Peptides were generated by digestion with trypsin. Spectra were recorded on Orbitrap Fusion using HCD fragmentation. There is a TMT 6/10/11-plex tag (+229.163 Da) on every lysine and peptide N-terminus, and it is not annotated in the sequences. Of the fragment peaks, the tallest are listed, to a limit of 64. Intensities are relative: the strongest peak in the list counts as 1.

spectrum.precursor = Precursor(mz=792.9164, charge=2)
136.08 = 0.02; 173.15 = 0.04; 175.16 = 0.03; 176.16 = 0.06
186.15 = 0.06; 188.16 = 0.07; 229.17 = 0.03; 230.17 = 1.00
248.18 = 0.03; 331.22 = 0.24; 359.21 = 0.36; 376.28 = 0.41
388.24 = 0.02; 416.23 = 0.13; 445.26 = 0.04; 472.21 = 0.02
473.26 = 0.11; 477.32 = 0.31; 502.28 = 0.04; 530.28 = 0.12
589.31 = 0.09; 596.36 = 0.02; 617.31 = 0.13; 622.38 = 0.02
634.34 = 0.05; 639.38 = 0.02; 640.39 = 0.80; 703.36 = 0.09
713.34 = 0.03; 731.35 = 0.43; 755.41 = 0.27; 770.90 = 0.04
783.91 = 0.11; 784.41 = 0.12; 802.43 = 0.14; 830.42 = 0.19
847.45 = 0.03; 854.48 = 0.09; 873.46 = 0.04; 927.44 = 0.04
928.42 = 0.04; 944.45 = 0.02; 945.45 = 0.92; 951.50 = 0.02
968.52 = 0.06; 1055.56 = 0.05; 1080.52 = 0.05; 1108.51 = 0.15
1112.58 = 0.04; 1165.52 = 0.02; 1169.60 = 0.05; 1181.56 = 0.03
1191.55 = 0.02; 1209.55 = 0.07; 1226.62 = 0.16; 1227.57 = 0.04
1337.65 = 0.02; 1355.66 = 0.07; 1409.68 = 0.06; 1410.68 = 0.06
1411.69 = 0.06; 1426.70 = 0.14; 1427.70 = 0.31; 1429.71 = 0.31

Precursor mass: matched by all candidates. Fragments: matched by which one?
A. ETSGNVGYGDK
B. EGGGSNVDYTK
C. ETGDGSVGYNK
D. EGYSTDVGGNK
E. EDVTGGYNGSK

EGGGSNVDYTK, labeled B. b and y ions matched in the spectrum: 4 for A, 20 for B, 4 for C, 6 for D and 4 for E.

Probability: 99%
Explained peaks: 136.08 [immonium Y], 230.17 [tag ion], 331.22 [a1], 359.21 [b1], 376.28 [y1], 388.24 [a2], 416.23 [b2], 445.26 [a3], 473.26 [b3], 477.32 [y2], 502.28 [a4], 530.28 [b4], 589.31 [a5], 617.31 [b5], 622.38 [y3-H2O], 640.39 [y3], 703.36 [a6], 713.34 [b6-H2O], 731.35 [b6], 755.41 [y4], 783.91 [prec-H2O++], 784.41 [prec-NH3++], 802.43 [a7], 830.42 [b7], 854.48 [y5], 927.44 [b8-H2O], 928.42 [b8-NH3], 945.45 [b8], 951.50 [y6-NH3], 968.52 [y6], 1055.56 [y7], 1080.52 [a9], 1108.51 [b9], 1112.58 [y8], 1169.60 [y9], 1181.56 [a10], 1191.55 [b10-H2O], 1209.55 [b10], 1226.62 [y10]